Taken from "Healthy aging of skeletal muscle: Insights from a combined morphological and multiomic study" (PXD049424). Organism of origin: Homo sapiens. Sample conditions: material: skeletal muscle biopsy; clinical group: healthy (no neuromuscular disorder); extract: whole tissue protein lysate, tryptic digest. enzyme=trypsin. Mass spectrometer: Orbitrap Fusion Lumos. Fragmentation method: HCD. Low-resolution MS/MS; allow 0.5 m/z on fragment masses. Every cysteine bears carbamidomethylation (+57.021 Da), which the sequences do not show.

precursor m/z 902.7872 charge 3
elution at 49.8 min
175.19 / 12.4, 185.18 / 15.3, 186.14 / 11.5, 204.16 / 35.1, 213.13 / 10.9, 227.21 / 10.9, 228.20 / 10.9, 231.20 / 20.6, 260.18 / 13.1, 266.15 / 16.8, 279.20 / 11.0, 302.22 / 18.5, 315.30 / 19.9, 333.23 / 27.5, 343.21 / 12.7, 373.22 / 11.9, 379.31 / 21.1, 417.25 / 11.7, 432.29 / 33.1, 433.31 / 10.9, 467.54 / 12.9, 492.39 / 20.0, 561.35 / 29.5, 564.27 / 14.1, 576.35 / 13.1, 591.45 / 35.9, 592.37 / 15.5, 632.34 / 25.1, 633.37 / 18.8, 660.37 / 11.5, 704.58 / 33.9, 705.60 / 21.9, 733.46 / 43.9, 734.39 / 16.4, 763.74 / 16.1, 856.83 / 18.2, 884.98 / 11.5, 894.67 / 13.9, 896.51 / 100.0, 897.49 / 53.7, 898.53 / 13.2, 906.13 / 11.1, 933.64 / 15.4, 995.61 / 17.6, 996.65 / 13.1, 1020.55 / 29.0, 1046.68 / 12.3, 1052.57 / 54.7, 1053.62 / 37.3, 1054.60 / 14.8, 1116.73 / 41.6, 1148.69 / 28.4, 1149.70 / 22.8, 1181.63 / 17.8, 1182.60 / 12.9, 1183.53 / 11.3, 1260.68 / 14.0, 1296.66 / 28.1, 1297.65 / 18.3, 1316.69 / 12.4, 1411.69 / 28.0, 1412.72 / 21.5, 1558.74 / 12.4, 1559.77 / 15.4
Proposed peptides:
* KHILVINDSQFDDEGVYTAEVEGK (0.90)
Modifications: none; Elemental formula: C119H184N30O42; Monoisotopic mass: 2705.3184 Da; Mass error: +7.9 ppm; Matched intensity: 70%; Organism: Homo sapiens; Precursor neutral mass: 2705.340 Da
Peak assignments: y2 = 204.16; y3 = 333.23; y4 = 432.29; y5 = 561.35; y6 = 632.34; y7 = 733.46; y8 = 896.51; y9 = 995.61; y10 = 1052.57; y11 = 1181.63; y12 = 1296.66; y13 = 1411.69; y14 = 1558.74; b2 = 266.15; b3 = 379.31; b4 = 492.39; b5 = 591.45; b6 = 704.58; b8 = 933.64; b8^2 = 467.54; b9 = 1020.55; b10 = 1148.69; b13^2 = 763.74; b15^2 = 856.83; b16^2 = 906.13; y3-H2O = 315.30; y4+i = 433.31; b5+i = 592.37; y7+i = 734.39; y8+i = 897.49; y9+i = 996.65; y10+i = 1053.62; b10+i = 1149.70; y11+i = 1182.60; y12+i = 1297.65; y13+i = 1412.72